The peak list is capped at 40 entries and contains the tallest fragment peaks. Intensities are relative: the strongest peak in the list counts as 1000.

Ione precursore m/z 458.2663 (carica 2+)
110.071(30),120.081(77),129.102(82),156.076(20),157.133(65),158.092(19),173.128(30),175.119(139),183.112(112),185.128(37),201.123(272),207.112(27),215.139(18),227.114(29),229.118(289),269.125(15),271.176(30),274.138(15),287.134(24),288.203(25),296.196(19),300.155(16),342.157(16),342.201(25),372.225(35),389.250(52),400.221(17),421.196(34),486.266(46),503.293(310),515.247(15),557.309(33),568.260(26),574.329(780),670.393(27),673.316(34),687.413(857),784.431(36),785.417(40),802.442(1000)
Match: IDIANTLR
Assignment confidence: near certain
Calculated mass: 914.5185 Da
Error: -0.5 ppm
Explained intensity: 88%
Backbone bonds with an ion: 7 of 7
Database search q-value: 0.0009
Precursor neutral mass: 914.518 Da
Order not fixed by the main ion series: none
Annotated peaks:
- 157.133: internal IA-28
- 158.092: y1-17
- 175.119: y1
- 185.128: internal IA
- 201.123: a2
- 215.139: internal TL
- 229.118: b2
- 269.125: internal ANT-18
- 271.176: y2-17
- 287.134: internal ANT
- 288.203: y2
- 300.155: internal DIA
- 342.201: b3
- 372.225: y3-17
- 389.250: y3
- 400.221: internal IANT
- 486.266: y4-17
- 503.293: y4
- 557.309: y5-17
- 574.329: y5
- 670.393: y6-17
- 687.413: y6
- 784.431: y7-18
- 785.417: y7-17
- 802.442: y7

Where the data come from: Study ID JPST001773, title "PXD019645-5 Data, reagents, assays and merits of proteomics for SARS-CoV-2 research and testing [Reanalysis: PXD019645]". enzyme=trypsin. MS instrument: Orbitrap Fusion Lumos.